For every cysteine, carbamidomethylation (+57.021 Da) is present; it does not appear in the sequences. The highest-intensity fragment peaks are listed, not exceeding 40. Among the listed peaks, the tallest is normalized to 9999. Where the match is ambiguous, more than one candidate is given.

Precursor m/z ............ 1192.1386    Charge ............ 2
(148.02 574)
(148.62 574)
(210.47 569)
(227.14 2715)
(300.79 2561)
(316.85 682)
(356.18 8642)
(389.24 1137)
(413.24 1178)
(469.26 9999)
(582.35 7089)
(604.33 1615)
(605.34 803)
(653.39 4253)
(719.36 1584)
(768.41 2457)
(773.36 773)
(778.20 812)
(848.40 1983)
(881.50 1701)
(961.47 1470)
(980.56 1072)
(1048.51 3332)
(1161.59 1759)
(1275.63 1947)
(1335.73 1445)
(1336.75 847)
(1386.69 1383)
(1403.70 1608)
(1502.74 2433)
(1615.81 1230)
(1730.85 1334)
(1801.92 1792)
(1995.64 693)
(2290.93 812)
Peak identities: 227.14: b2, 356.18: b3, 389.24: y3, 413.24: internal LLAD, 469.26: b4, 582.35: b5, 604.33: y5, 653.39: b6, 719.36: y6, 768.41: b7, 848.40: y7, 881.50: b8, 961.47: y8, 980.56: b9, 1048.51: y9, 1161.59: y10, 1275.63: y11, 1335.73: b12, 1386.69: y12-NH3, 1403.70: y12, 1502.74: y13, 1730.85: y15, 1801.92: y16
Top candidate: (fo)-VVELLADIVQNISLEDSQIEK (very likely)
Modifications: formylation on the N-terminus | Error: +4.1 ppm | Matched intensity: 85% | Bond coverage: 16 of 20 | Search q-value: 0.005 | From protein: Cytochrome b-c1 complex subunit 1, mitochondrial (Uqcrc1, Q68FY0) | Protein's organism: Rattus norvegicus

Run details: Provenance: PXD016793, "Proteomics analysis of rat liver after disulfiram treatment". Sampled organism(s): Rattus norvegicus. Sample details: strain: Sprague-Dawley; material: liver; treatment: none (standard diet alone); dose: 0 mg/kg body weight; medium: standard diet; time: 12 weeks. The digest was prepared with trypsin. Fragmentation by HCD; spectra measured on Q Exactive.